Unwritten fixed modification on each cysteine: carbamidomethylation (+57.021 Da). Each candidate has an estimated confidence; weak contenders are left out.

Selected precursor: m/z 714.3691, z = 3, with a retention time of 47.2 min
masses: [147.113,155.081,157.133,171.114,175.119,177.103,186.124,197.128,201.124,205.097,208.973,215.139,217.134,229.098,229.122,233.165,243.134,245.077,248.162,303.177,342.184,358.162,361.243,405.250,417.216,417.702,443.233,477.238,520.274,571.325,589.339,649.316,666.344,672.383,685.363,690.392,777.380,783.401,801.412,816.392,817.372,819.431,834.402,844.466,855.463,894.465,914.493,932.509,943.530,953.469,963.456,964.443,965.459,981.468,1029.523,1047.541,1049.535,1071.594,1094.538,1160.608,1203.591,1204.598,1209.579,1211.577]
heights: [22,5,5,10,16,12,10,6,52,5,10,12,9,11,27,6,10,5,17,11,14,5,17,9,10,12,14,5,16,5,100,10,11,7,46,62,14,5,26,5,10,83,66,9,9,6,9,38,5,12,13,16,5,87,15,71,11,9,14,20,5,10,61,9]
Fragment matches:
147.113 → y1 +K
248.162 → y2 +T
361.243 → y3 +L
589.339 → y5 +PM
690.392 → y6 +T
819.431 → y7 +E
932.509 → y8 +I
1047.541 → y9 +D
1160.608 → y10 +I
405.250 → b3 +KYL
520.274 → b4 +D
649.316 → b5 +E
777.380 → b6 +Q
834.402 → b7 +G
417.702 → b7²⁺
981.468 → b8 +F
1094.538 → b9 +I
1209.579 → b10 +D
571.325 → y5-H2O
672.383 → y6-H2O
801.412 → y7-H2O
914.493 → y8-H2O
1029.523 → y9-H2O
816.392 → b7-H2O
817.372 → b7-NH3
963.456 → b8-H2O
964.443 → b8-NH3
953.469 → a8
177.103 → internal GF-CO
197.128 → internal LT-H2O
205.097 → internal GF
215.139 → internal LT
229.098 → internal PM
243.134 → internal IE
245.077 → internal DE
342.184 → internal PML
358.162 → internal LDE
443.233 → internal TPML
Sequence: KYLDEQGFIDIETPMLTK
How sure: firm
PTMs: none | Intensity explained: 75% | Backbone bonds with an ion: 14 of 17 | Observed mass: 2140.085 Da

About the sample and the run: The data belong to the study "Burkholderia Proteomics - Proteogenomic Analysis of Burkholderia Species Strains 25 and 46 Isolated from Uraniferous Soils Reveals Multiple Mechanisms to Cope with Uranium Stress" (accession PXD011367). Source organism: Burkholderia sp. H5.7(2011). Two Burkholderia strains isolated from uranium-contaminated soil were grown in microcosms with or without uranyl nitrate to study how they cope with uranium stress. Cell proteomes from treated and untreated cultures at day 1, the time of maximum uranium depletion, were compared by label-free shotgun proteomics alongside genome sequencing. Recorded for this sample: strain: SRS-46; genome: SAMN08567954; material: cells; treatment: untreated (no uranium); dose: 0 µM uranium; time: 1 day; medium: 4 M medium with 0.04% yeast extract. Digestion: trypsin. Spectra were acquired on Q Exactive.